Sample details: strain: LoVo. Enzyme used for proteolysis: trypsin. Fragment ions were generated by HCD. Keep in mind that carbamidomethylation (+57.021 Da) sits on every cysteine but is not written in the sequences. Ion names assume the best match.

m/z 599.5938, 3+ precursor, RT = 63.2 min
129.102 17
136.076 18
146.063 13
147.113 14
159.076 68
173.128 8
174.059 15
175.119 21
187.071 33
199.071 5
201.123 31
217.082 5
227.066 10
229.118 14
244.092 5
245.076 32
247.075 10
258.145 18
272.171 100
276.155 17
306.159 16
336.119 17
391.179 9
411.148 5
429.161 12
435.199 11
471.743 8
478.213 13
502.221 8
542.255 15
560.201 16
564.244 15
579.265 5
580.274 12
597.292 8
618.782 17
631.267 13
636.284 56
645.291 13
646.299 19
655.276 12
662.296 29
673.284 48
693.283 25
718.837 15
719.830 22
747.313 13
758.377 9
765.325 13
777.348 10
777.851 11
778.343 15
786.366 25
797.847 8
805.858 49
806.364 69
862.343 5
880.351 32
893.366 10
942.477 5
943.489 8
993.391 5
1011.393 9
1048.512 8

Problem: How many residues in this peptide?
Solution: 15 residues.

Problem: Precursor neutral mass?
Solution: By the relation M = (m/z − 1.00728) × 3, M is 1795.760 Da.

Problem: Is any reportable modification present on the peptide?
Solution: Affirmative: deamidation on N4.

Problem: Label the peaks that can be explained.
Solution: y1 +R 175.119, y2 +M 306.159, y3 +E 435.199, y4 +E 564.244, y5 +E 693.283, y6 +L 806.364, y8 +NK 1048.512, y10++ +DQ 646.299, y11++ +F 719.830, y12++ +N[Deamidated] 777.348, y13++ +G 805.858, b2 +DA 187.071, b3 +G 244.092, y9-NH3++ 580.274, b12-NH3++ 673.284, a2 159.076, y12++ isotope 777.851

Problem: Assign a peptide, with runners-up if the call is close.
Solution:
* DAGN[Deamidated]FDQNKLEEEMR (prob. 90%)
Probably co-isolated: IPDSEMLMDEGTSDEK, 3+, precursor 599.59. Ions: y1 147.113, y2 276.155, y3 391.179, y4 478.213, y5 579.265, y6 636.284, y7 765.325, b7 786.366, y8 880.351, y9 1011.393